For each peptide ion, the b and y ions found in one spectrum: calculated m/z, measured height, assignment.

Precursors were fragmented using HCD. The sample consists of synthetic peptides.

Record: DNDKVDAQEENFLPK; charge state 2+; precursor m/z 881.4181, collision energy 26
147.113 / 4 y1
230.077 / 4 b2
244.166 / 100 y2
345.104 / 9 b3
357.250 / 13 y3
473.199 / 13 b4
504.318 / 5 y4
572.267 / 37 b5
572.741 / 1 b10^2
618.361 / 6 y5
629.763 / 6 b11^2
687.294 / 19 b6
703.297 / 14 b12^2
709.370 / 21 y12^2
747.404 / 8 y6
758.332 / 11 b7
759.839 / 2 b13^2
766.883 / 12 y13^2
823.905 / 23 y14^2
876.446 / 13 y7
886.390 / 7 b8
1004.505 / 14 y8
1015.433 / 4 b9
1075.542 / 21 y9
1144.475 / 5 b10
1190.569 / 58 y10
1258.518 / 7 b11
1289.637 / 35 y11
1405.587 / 9 b12
1417.732 / 2 y12
1518.671 / 35 b13

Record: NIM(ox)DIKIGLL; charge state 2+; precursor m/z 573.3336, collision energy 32
132.102 / 25 y1
228.134 / 40 b2
245.186 / 10 y2
375.170 / 14 b3
459.770 / 18 y8^2
490.197 / 18 b4
516.312 / 18 y9^2
543.386 / 39 y5
603.281 / 14 b5
656.471 / 33 y6
771.497 / 46 y7
918.533 / 100 y8

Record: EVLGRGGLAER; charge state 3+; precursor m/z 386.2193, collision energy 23
175.119 / 2 y1
188.103 / 2 y3^2
229.118 / 2 b2
304.162 / 2 y2
375.199 / 11 y3
379.717 / 2 y7^2
408.228 / 100 y8^2
464.770 / 86 y9^2
488.283 / 2 y4
514.304 / 3 y10^2
602.326 / 1 y6

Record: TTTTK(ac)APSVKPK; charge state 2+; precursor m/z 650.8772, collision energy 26
147.113 / 2 y1
203.103 / 18 b2
244.166 / 37 y2
304.150 / 3 b3
372.261 / 16 y3
405.198 / 3 b4
448.782 / 6 y8^2
471.329 / 1 y4
499.306 / 20 y9^2
549.830 / 86 y10^2
558.361 / 1 y5
575.304 / 9 b5
600.353 / 14 y11^2
646.341 / 14 b6
655.414 / 100 y6
726.451 / 66 y7
896.556 / 30 y8
929.494 / 5 b9
997.604 / 23 y9
1057.589 / 4 b10
1098.652 / 25 y10

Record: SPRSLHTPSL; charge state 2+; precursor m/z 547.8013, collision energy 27
185.092 / 15 b2
219.134 / 9 y2
316.187 / 100 y3
339.688 / 8 b6^2
390.212 / 21 b7^2
417.234 / 22 y4
428.225 / 1 b4
438.738 / 5 b8^2
482.254 / 25 b9^2
541.309 / 7 b5
554.293 / 2 y5
678.368 / 33 b6
779.416 / 87 b7